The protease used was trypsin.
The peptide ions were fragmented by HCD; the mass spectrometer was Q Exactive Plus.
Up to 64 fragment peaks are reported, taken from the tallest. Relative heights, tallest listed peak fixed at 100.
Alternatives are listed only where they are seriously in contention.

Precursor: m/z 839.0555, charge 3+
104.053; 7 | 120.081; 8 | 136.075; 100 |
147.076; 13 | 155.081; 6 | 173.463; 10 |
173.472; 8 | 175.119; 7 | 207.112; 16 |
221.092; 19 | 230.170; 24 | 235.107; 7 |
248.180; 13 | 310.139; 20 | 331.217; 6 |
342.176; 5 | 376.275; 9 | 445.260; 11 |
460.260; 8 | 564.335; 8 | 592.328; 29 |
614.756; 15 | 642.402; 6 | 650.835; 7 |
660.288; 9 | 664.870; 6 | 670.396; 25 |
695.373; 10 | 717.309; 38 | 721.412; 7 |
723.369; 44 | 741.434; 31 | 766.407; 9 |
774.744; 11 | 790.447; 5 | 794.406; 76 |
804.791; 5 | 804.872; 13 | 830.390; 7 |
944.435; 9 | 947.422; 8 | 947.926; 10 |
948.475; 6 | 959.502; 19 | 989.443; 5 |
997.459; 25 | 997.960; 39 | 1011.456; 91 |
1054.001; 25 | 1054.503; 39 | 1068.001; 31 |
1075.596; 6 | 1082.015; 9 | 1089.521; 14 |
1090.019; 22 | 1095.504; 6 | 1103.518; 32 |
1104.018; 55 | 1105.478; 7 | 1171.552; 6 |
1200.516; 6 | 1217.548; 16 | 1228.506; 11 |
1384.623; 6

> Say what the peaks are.
y(2) 147.076; y(3) 310.139; b(1) 331.217; b(2) 445.260; b(3) 592.328; b(4) 723.369; b(5) 794.406; b(7) 948.475; b(12)^2 804.872; b(15)^2 947.422; b(16)^2 1011.456; b(17)^2 1068.001; b(18)^2 1103.518; a(3) 564.335; a(4) 695.373; a(5) 766.407; internal PG 155.081; internal AY-CO 207.112; internal YG 221.092; internal AY 235.107; imm M 104.053; imm F 120.081; imm Y 136.075; tag ion 230.170; b(15)^2 M+1 947.926; b(18)^2 M+1 1104.018

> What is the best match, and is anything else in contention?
{"[TMT6plex]-TNFMAPGMEEDRPMGQIAYGA": 0.99}

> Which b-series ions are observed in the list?
b1, b2, b3, b4, b5, b7, b12, b15, b16, b17 and b18.

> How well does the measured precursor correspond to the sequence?
Theory gives m/z 839.0588; the error is then -3.9 ppm.

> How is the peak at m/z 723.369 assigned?
m/z 723.369 represents b(4), namely the first 4 residues (TNFM), charge 1+.